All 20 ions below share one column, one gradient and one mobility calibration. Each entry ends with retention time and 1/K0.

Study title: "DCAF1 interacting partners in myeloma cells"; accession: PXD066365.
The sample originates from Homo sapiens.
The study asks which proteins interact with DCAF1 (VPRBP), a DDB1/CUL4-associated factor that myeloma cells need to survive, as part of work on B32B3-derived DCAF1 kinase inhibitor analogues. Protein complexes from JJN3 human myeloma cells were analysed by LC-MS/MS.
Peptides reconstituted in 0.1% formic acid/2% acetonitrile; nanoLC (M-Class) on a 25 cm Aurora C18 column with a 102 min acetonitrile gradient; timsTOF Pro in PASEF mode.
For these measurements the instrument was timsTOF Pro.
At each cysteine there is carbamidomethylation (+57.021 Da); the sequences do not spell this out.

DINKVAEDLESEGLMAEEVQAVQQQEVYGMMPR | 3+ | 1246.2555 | 110.9 min | 1.125
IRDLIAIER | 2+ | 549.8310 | 56.3 min | 0.865
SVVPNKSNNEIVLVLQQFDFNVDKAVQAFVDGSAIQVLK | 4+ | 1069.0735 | 118.9 min | 1.251
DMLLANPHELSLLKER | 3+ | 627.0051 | 84.0 min | 0.901
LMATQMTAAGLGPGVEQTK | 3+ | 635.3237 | 73.6 min | 0.914
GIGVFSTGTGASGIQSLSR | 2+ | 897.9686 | 84.4 min | 1.082
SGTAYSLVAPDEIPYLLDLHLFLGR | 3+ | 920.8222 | 116.7 min | 1.033
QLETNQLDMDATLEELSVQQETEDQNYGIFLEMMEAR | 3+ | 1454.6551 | 116.2 min | 1.232
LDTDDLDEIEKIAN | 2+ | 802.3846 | 92.3 min | 1.037
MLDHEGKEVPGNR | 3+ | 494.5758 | 31.6 min | 0.774
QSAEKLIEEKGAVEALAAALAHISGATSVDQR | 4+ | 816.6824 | 105.2 min | 1.037
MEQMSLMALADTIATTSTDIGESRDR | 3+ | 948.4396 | 110.6 min | 1.110
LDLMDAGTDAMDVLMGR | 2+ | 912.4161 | 113.6 min | 1.120
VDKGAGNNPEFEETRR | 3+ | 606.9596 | 32.0 min | 0.839
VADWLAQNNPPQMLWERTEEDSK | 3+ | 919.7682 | 94.5 min | 0.981
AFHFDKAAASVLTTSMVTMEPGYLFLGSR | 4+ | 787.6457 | 109.4 min | 1.022
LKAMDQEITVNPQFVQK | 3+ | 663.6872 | 72.9 min | 0.851
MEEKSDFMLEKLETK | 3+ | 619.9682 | 64.7 min | 0.856
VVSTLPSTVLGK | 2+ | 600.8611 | 67.4 min | 0.891
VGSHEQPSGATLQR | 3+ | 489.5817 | 31.7 min | 0.720